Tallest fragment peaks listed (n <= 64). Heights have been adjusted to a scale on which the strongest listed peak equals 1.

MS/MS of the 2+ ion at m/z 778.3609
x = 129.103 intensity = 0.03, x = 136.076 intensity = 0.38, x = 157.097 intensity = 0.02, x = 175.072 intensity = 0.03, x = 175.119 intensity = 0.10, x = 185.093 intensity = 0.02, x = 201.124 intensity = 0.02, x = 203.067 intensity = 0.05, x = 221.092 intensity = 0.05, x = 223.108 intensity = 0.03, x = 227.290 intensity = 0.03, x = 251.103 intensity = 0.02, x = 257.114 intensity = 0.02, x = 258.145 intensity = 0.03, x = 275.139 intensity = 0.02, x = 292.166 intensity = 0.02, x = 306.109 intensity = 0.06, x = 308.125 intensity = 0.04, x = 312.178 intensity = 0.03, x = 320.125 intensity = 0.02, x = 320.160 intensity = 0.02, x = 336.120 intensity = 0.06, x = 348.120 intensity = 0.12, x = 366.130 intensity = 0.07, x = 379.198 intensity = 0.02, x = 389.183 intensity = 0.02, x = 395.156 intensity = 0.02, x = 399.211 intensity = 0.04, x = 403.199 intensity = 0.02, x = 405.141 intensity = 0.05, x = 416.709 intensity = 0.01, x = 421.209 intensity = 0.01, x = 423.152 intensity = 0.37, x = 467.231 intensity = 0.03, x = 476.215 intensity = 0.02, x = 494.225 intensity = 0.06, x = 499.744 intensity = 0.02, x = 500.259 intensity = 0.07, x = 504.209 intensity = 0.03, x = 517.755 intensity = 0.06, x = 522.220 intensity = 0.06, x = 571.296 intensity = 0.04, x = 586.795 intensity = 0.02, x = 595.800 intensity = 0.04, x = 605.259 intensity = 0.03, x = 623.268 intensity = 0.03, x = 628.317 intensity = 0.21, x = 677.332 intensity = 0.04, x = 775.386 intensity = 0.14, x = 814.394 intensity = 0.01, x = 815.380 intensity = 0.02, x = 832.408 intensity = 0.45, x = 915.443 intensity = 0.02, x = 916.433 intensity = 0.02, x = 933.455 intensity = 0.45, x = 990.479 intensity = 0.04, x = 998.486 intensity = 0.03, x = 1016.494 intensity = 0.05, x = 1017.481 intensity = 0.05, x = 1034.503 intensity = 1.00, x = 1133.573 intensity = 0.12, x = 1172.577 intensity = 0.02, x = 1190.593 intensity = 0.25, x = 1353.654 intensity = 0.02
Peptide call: DSYGVTTGFGATSHR - high
Mods: none
Formula: C66H98N20O24
Theoretical neutral mass: 1554.7063 Da
Backbone bonds with an ion: 13 of 14
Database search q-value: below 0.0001
Measured neutral mass: 1554.707 Da
Termini: one end was not made by the enzyme
Fragment matches: 1034.503 is y_10, 832.408 is y_8, 933.455 is y_9, 136.076 is imm(Y), 423.152 is b_4, 1190.593 is y_12, 628.317 is y_6, 775.386 is y_7, 348.120 is b_3-H2O, 1133.573 is y_11, 175.119 is y_1, 500.259 is y_4, 366.130 is b_3, 522.220 is b_5, 517.755 is y_10++, 494.225 is a_5, 405.141 is b_4-H2O, 221.092 is int(YG), 203.067 is b_2, 1017.481 is y_10-NH3, 1016.494 is y_10-H2O, 399.211 is y_3, 677.332 is y_13++, 308.125 is int(SYG), 571.296 is y_5, 595.800 is y_12++, 223.108 is int(SY-CO), 258.145 is int(GVT), 312.178 is y_2, 175.072 is a_2, 504.209 is b_5-H2O, 129.103 is int(GV-CO), 467.231 is y_9++, 605.259 is b_6-H2O, 623.268 is b_6, 916.433 is y_9-NH3, 157.097 is int(GV), 201.124 is int(VT), 320.160 is int(YGV), 815.380 is y_8-NH3, 1353.654 is y_13, 251.103 is int(SY), 915.443 is y_9-H2O, 1172.577 is y_12-H2O, 586.795 is y_12-H2O++, 395.156 is a_4, 814.394 is y_8-H2O, 421.209 is int(YGVT), 416.709 is y_8++

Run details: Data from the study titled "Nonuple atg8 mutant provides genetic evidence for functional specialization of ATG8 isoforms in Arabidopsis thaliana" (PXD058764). The analysed material came from Arabidopsis thaliana. Recorded for this sample: strain: Col-0; material: seedlings, 7-day-old; extract: streptavidin pull-down of biotinylated proteins, on-bead trypsin digest. Proteolysis was carried out with trypsin. Which instrument and fragmentation? Orbitrap Exploris 480 and HCD.